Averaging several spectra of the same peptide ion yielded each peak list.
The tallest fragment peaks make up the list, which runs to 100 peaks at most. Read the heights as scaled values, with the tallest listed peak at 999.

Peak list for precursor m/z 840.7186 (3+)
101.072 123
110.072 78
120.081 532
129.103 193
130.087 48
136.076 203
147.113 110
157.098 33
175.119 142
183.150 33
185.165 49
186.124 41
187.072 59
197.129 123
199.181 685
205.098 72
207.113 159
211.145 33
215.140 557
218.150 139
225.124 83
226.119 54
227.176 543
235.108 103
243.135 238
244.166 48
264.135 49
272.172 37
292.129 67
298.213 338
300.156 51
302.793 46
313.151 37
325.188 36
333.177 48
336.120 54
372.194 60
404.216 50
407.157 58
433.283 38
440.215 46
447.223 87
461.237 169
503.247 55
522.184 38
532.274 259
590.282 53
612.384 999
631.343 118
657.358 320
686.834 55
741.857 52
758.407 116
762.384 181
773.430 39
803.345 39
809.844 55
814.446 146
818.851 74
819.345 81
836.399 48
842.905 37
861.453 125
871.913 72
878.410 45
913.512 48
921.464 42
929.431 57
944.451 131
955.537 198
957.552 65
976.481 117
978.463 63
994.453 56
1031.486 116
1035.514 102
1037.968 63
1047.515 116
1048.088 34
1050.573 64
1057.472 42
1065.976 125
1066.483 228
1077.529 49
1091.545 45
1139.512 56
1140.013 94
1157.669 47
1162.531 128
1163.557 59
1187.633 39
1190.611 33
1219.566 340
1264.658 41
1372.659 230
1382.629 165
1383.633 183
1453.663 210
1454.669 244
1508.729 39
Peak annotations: 147.113 (y1 +K), 218.150 (y2 +A), 333.177 (y3 +D), 657.358 (y6 +PIN), 758.407 (y7 +T), 921.464 (y8 +Y), 461.237 (y8^2), 1035.514 (y9 +N), 1264.658 (y11 +TK), 1508.729 (y13 +DE), 836.399 (y14^2 +Y), 871.913 (y15^2 +A), 929.431 (y16^2 +D), 1065.976 (y19^2 +GSE), 1139.512 (y20^2 +F), 243.135 (b2 +EL), 447.223 (b4 +FG), 129.103 (y1-18), 130.087 (y1-17), 1057.472 (y19-17^2), 225.124 (b2-18), 372.194 (b3-18), 215.140 (a2), 292.129 (int FGS), 325.188 (int PIN), 440.215 (int PIND), 120.081 (immonium F), 136.076 (immonium Y), 1066.483 (y19^2 isotope), 1140.013 (y20^2 isotope)
Sequence: ELFGSEDAYDETKNYTPINDAK, probability 99%
Formula: C110H162N26O42
Calculated mass: 2519.1340 Da
Explained intensity: 32%
Residues the ladder does not order: E1-L2, S5-E6, D10-E11, T12-K13, P17-N19

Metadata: The biological material was derived from Escherichia coli. The technique used to fragment the peptides was HCD.